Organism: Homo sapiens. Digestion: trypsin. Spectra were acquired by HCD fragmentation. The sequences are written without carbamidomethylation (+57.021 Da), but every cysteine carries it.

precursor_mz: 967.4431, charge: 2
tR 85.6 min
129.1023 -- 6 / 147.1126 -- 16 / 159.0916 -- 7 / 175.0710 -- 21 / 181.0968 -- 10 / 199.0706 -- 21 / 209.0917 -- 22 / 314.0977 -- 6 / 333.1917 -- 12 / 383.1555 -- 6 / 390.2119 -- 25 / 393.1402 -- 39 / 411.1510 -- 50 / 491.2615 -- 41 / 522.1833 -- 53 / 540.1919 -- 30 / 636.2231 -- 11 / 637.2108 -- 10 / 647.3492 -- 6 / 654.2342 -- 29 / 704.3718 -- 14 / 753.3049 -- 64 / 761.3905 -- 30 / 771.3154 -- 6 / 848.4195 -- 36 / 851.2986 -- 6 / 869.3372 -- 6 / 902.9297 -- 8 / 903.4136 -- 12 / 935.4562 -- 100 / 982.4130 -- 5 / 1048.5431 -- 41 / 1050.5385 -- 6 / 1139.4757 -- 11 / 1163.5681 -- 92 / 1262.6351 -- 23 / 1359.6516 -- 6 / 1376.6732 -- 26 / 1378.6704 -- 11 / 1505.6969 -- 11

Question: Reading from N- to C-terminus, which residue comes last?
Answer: Lysine, i.e. K.

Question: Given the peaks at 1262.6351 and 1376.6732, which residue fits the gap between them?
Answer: Here the gap is 114.0381, a match for asparagine (N) with its residue mass of 114.0429.

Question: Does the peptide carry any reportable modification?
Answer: Yes, the following: deamidation on N3.

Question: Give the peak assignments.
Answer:
y(1) +K 147.1126
y(2) +W 333.1917
y(3) +G 390.2119
y(4) +T 491.2615
y(6) +GV 647.3492
y(7) +G 704.3718
y(8) +G 761.3905
y(9) +S 848.4195
y(10) +S 935.4562
y(11) +I 1048.5431
y(12) +D 1163.5681
y(13) +V 1262.6351
y(14) +N 1376.6732
y(18)^2 902.9297
b(7) 771.3154
y(1)-18 129.1023
y(14)-17 1359.6516
b(2)-18 209.0917
b(4)-18 411.1510
b(5)-18 540.1919
b(6)-18 654.2342
b(7)-18 753.3049
int(SS) 175.0710
immonium W 159.0916

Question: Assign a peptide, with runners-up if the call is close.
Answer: EPN[Deamidated]SENVDISSGGGVTGWK [99%]

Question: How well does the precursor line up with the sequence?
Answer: The calculated m/z comes out at 967.4423, for an error of +0.8 ppm.

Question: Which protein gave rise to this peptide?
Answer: Ras-related protein Rab-10 (RAB10, P61026), residues 178 to 196.